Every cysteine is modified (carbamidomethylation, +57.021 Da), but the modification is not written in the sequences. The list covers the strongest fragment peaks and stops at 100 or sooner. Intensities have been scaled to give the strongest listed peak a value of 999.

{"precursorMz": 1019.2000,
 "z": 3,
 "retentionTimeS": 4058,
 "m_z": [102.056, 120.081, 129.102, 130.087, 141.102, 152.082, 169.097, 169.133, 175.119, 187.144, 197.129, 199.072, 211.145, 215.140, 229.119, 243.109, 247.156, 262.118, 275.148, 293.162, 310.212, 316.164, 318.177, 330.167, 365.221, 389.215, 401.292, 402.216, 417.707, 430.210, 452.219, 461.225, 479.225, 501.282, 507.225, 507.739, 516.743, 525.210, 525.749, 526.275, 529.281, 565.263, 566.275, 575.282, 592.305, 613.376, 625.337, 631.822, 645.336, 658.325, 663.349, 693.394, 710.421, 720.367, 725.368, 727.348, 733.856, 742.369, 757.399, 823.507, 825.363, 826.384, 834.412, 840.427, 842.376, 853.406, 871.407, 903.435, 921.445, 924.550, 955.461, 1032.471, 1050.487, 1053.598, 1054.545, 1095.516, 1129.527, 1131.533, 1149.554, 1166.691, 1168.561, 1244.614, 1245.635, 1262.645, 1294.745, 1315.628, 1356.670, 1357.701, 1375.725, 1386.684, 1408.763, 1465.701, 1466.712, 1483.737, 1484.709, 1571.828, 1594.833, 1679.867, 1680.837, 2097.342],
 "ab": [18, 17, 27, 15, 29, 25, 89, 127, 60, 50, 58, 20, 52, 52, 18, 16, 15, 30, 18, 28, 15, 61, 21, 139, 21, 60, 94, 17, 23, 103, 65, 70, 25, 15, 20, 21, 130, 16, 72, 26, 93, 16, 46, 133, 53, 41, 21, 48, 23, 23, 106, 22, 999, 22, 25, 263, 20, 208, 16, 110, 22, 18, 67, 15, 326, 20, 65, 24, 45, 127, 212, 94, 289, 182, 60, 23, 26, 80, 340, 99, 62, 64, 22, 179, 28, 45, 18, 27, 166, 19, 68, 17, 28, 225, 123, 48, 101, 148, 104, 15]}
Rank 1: DTLTKPHPCVLLKLYSDEQWVEVER
Probability correct: 0.75
Next best: another sequence or form - 0.25
Neutral mass: 3054.578 Da
Peak assignments:
m/z 175.119: y1
m/z 199.072: b2-H2O
m/z 330.167: b3
m/z 516.743: b9-H2O^2
m/z 525.749: b9^2
m/z 566.275: b10-H2O^2
m/z 575.282: b10^2
m/z 631.822: b11^2
m/z 1032.471: b9-H2O
m/z 1050.487: b9
m/z 1131.533: b10-H2O
m/z 1149.554: b10
m/z 1244.614: b11-H2O
m/z 1245.635: b11-NH3
m/z 1262.645: b11
m/z 1357.701: b12-H2O
m/z 1375.725: b12
m/z 1680.837: y13

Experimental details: The sample originates from Homo sapiens. The sample: run type: fraction series; material: kidney cortex biopsy, pooled; fraction: gel slice 14. Proteins were proteolysed with trypsin. Mass spectrometer: Q Exactive HF.